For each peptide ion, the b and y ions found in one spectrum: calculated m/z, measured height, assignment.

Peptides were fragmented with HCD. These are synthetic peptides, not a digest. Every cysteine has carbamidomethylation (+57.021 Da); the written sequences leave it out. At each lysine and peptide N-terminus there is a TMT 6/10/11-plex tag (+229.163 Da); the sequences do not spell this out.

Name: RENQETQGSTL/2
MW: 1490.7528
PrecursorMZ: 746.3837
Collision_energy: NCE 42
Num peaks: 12
132.102 36 y1+
233.150 75 y2+
386.271 21 b1+
443.733 100 b5++
494.256 73 b6++
558.286 89 b7++
586.797 71 b8++
629.357 43 b3+
630.312 37 b9++
886.458 44 b5+
987.506 30 b6+
1115.564 22 b7+

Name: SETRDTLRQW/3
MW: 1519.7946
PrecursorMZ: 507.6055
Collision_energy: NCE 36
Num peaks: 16
205.097 7 y1+
317.202 10 b1+
333.156 3 y2+
352.198 4 y5++
409.711 15 y6++
446.245 100 b2+
460.238 10 b6++
487.762 1 y7++
489.257 6 y3+
516.780 14 b7++
538.286 31 y8++
547.292 7 b3+
594.830 6 b8++
602.341 10 y4+
703.394 18 b4+
818.421 16 b5+

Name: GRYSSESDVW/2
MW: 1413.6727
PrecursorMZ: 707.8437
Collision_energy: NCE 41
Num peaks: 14
205.097 14 y1+
287.192 2 b1+
304.166 2 y2+
390.714 2 b5++
443.293 4 b2+
455.235 9 b6++
498.751 9 b7++
556.265 100 b8++
605.799 2 b9++
693.388 1 b4+
780.420 2 b5+
909.463 5 b6+
996.495 5 b7+
1111.522 39 b8+

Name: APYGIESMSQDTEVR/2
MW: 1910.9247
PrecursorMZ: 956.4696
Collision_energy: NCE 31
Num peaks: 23
175.119 17 y1+
274.187 30 y2+
301.207 100 b1+
398.260 4 b2+
403.230 6 y3+
504.278 39 y4+
561.323 6 b3+
618.345 7 b4+
619.305 3 y5+
731.429 6 b5+
747.363 2 y6+
806.370 11 y14++
834.395 4 y7+
860.472 7 b6+
965.436 3 y8+
1052.468 7 y9+
1078.544 3 b8+
1165.576 1 b9+
1181.510 5 y10+
1294.594 1 y11+
1351.616 2 y12+
1408.662 2 b11+
1611.732 2 y14+

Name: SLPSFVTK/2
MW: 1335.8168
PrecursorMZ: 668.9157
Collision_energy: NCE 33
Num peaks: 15
317.202 59 b1+
376.276 22 y1+
430.286 100 b2+
454.276 2 y6++
477.323 27 y2+
527.339 2 b3+
576.392 11 y3+
614.371 5 b4+
723.460 5 y4+
761.440 6 b5+
810.492 4 y5+
860.508 5 b6+
907.545 38 y6+
961.556 2 b7+
1020.629 2 y7+

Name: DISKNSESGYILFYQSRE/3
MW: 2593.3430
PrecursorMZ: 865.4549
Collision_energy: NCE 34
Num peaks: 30
148.060 4 y1+
304.162 3 y2+
345.197 62 b1+
391.194 11 y3+
451.789 6 b4++
458.281 25 b2+
508.811 18 b5++
519.252 8 y4+
545.313 10 b3+
552.327 11 b6++
616.848 38 b7++
660.364 15 b8++
682.315 22 y5+
688.875 60 b9++
770.406 100 b10++
826.948 64 b11++
829.384 27 y6+
883.490 47 b12++
942.468 35 y7+
957.025 14 b13++
1025.526 4 y15++
1055.552 17 y8+
1069.042 13 y16++
1125.584 20 y17++
1218.615 26 y9+
1275.637 8 y10+
1362.669 19 y11+
1491.711 4 y12+
1578.743 5 y13+
1692.786 5 y14+